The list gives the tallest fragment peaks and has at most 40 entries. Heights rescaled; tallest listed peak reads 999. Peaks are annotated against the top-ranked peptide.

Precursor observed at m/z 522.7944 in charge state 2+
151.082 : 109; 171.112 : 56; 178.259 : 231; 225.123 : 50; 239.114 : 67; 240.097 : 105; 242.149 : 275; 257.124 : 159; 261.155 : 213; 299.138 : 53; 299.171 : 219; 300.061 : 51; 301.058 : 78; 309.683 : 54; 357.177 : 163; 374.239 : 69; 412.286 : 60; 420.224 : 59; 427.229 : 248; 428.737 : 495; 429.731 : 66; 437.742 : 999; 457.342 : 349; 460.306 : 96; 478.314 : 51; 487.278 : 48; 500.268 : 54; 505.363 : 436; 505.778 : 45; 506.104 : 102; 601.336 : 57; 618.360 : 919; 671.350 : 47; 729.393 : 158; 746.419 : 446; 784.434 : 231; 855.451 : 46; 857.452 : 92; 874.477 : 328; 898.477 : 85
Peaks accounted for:
- 261.155: y2 +NK
- 374.239: y3 +I
- 618.360: y5 +PF
- 309.683: y5++
- 746.419: y6 +Q
- 874.477: y7 +Q
- 437.742: y7++
- 487.278: y8++ +V
- 171.112: b2 +AV
- 299.171: b3 +Q
- 427.229: b4 +Q
- 671.350: b6 +PF
- 784.434: b7 +I
- 898.477: b8 +N
- 601.336: y5-NH3
- 729.393: y6-NH3
- 857.452: y7-NH3
- 257.124: internal-QQ
Putative IDs:
* AVQQPFINK (99%)
Formula: C48H77N13O13; Protein: Myocardin-related transcription factor B (MRTFB, Q9ULH7); Protein positions: 811-819; Protein's organism: Homo sapiens; Neutral mass: 1043.574 Da; Residues whose order the peaks leave open: P5-F6

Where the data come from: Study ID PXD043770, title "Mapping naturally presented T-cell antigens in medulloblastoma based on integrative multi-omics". The sample analysed here came from Homo sapiens. Sample details: material: brain tumor tissue; clinical group: medulloblastoma; extract: HLA class I immunoprecipitation (W6/32). These are peptides measured without any protease digest. The mass spectrometer used was Orbitrap Fusion Lumos, with CID as the fragmentation method.